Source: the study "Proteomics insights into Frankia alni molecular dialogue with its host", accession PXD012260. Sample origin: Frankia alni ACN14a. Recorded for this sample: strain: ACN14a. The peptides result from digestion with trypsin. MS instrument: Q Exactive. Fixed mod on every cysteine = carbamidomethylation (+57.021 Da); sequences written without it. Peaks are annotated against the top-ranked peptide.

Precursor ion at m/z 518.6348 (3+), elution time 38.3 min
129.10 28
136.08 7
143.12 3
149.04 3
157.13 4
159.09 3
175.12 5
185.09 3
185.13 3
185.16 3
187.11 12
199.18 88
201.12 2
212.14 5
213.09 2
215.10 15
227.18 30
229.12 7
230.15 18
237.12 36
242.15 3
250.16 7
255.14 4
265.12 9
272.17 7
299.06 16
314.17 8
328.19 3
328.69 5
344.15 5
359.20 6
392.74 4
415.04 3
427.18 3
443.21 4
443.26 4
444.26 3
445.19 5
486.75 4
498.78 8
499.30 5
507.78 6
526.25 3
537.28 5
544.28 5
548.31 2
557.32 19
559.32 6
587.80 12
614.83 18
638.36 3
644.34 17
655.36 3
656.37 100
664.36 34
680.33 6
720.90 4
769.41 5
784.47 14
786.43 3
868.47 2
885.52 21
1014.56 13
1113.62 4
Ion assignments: 175.12 (y(1)); 185.09 (internal-PS); 187.11 (internal-VD-CO); 199.18 (a(2)); 201.12 (internal-SI); 212.14 (internal-TK-H2O); 215.10 (internal-VD); 227.18 (b(2)); 229.12 (internal-VE); 230.15 (internal-TK); 255.14 (y(2)-NH3); 272.17 (y(2)); 314.17 (internal-VDV); 328.19 (internal-IVD); 328.69 (y(6)(2+)); 344.15 (internal-DVE); 359.20 (y(3)); 392.74 (y(7)(2+)); 443.21 (internal-VDVE); 443.26 (y(8)(2+)); 445.19 (internal-DVET); 498.78 (y(9)-H2O(2+)); 507.78 (y(9)(2+)); 548.31 (y(10)-H2O(2+)); 557.32 (y(10)(2+)); 559.32 (y(5)); 614.83 (y(11)(2+)); 638.36 (y(6)-H2O); 655.36 (y(12)-H2O(2+)); 656.37 (y(6)); 664.36 (y(12)(2+)); 720.90 (y(13)(2+)); 784.47 (y(7)); 885.52 (y(8)); 1014.56 (y(9)); 1113.62 (y(10))
First choice: LIVDVETKPSISPR
ID confidence: firm
PTMs: none; Molecular formula: C69H120N18O22; Theoretical neutral mass: 1552.8825 Da; Precursor mass error: +0.1 ppm; Matched intensity: 71%; Cleavages seen: 12 of 13; From protein: DNA-directed RNA polymerase subunit alpha (rpoA, Q0RRP3); Position in protein: 192-205; Precursor neutral mass: 1552.883 Da